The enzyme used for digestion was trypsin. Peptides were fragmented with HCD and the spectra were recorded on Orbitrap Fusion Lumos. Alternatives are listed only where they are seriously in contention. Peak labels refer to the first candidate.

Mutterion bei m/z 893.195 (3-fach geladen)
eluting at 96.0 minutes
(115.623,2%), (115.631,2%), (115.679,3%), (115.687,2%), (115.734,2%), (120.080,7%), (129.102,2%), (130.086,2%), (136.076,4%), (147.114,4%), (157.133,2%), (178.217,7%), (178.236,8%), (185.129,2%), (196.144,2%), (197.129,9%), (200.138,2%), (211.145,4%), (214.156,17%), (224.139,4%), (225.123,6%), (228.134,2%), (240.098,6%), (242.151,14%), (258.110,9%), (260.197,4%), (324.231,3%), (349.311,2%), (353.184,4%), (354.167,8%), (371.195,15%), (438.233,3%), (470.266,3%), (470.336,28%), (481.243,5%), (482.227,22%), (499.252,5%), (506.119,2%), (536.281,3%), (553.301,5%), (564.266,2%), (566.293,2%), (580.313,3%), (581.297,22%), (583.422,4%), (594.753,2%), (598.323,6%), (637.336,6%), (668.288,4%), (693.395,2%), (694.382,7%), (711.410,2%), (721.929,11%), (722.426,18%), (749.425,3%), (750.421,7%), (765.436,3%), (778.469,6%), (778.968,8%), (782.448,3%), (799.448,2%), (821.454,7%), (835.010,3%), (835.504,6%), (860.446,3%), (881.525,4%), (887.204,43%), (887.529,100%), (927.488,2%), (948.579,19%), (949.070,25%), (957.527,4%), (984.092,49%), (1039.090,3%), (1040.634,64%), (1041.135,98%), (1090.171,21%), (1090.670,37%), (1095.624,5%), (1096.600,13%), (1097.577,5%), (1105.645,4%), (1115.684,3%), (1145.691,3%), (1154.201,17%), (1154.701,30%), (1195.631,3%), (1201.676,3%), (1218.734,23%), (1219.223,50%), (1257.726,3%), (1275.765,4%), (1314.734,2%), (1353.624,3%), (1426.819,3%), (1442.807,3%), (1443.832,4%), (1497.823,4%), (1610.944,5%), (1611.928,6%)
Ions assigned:
887.53 parent-NH3^3+
1041.14 y18^2+ 13C
1040.63 y18^2+
984.09 y17^2+
887.20 parent-H2O^3+
1090.67 y19^2+ 13C
1154.70 y20^2+ 13C
470.34 y4
1218.73 y21^2+
482.23 b4-NH3
581.30 b5-NH3
1090.17 y19^2+
948.58 y16^2+
722.43 y12^2+ 13C
214.16 a2
1154.20 y20^2+
371.20 b3
242.15 b2
721.93 y12^2+
258.11 int(EQ)
354.17 b3-NH3
778.97 y13^2+ 13C
694.38 b6-NH3
240.10 int(EQ-H2O)
225.12 b2-NH3
598.32 b5
778.47 y13^2+
499.25 b4
1095.62 b19-H2O^2+
481.24 b4-H2O
583.42 y5
136.08 immonium Y
260.20 y2
224.14 b2-H2O
353.18 b3-H2O
1105.65 b10-NH3
211.15 int(LP)
147.11 y1
470.27 int(LEQV)
580.31 b5-H2O
1039.09 b18-H2O^2+
1145.69 y20-NH3^2+
782.45 b7
324.23 int(LLP)
1257.73 b22-NH3^2+
835.01 y14^2+
129.10 y1-H2O
228.13 int(QV)
200.14 int(QV-CO)
711.41 b6
693.40 b6-H2O
130.09 y1-NH3
185.13 int(IA)
157.13 int(IA-CO)
Best candidate: QLEQVIAINLLPSRDIQYLPLIK
Match probability: 99%
Modifications: none; Chemical formula: C124H209N31O34; Calculated monoisotopic mass: 2676.5578 Da; Bonds covered: 13 of 22; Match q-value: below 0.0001; Neutral mass: 2676.563 Da; Order taken from the database: Q1-L2, I8-N9, P12-Y18, P20-L21
Looks chimeric with: YYGGGYGSTQATFMVFQALAQYQK (3+), giving y4 566.29, y5 637.34, y6 750.42, y7 821.45